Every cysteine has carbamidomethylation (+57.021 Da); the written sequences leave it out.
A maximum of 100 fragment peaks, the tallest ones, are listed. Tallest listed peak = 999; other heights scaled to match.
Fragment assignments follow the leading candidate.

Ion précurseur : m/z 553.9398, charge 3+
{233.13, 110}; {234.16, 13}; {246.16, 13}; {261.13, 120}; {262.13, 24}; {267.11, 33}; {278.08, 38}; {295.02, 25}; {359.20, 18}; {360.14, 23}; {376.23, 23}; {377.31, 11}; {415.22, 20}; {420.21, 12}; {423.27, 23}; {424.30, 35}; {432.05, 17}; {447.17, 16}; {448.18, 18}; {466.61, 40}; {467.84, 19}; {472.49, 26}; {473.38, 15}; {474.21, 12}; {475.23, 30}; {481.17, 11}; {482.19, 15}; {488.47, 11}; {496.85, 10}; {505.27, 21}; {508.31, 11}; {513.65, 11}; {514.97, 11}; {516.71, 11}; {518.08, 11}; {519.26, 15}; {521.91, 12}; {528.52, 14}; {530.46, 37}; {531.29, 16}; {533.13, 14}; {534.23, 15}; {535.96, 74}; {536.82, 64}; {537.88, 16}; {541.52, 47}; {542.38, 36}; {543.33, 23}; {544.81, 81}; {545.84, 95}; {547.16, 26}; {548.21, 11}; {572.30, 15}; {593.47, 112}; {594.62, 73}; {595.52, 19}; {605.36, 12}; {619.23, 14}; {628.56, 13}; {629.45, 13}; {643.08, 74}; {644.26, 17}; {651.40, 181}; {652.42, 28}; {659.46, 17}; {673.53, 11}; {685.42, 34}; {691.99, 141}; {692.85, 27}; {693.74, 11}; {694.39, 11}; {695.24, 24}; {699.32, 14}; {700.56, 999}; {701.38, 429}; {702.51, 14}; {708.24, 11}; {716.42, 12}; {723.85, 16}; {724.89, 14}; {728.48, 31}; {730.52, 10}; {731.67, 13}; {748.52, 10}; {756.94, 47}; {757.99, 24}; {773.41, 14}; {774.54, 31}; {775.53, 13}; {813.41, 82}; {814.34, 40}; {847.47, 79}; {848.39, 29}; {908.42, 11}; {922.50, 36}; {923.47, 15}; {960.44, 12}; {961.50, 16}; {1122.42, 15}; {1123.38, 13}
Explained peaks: 278.08: y2, 415.22: y7^2, 593.47: y10^2, 643.08: y11^2, 700.56: y12^2, 756.94: y13^2, 261.13: b2, 376.23: b3, 475.23: b4, 541.52: b9^2, 691.99: b12^2, 813.41: b7-18, 233.13: a2, 814.34: b7-18 M+1
Interpretation: FLDVLQDLHGEDMK
How sure: 99%
Alternatives: none close
PTMs: none; Bonds covered: 7 of 13; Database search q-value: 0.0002; Protein match: phosphoenolpyruvate carboxylase (KP509_13G014900, A0A8T2TFL7); Organism: Ceratopteris richardii; Measured neutral mass: 1658.798 Da

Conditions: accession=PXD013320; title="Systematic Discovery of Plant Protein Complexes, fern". The sample analysed here came from Ceratopteris richardii. The peptides come from proteins digested with trypsin. MS used: Orbitrap Fusion. Fragment m/z values are accurate only to about 0.5.